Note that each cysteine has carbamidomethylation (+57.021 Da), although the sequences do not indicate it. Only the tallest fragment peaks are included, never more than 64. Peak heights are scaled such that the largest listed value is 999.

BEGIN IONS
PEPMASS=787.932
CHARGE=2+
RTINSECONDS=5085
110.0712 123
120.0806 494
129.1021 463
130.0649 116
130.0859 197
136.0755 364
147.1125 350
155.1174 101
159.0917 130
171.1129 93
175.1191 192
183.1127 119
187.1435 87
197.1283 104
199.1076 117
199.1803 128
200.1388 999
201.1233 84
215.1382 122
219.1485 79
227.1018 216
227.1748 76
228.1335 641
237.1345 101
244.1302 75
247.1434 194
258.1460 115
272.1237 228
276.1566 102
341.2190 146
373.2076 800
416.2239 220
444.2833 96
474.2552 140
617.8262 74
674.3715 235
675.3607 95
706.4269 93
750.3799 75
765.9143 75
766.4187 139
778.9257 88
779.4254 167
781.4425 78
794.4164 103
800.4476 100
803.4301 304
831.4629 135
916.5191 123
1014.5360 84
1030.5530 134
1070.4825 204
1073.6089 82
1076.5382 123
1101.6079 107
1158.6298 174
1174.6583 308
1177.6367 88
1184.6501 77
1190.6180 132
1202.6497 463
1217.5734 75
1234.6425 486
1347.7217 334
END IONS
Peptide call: unidentified
Neutral mass: 1573.849 Da

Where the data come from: The material is from Nasonia vitripennis. The digestion used trypsin. The instrument was Q Exactive HF.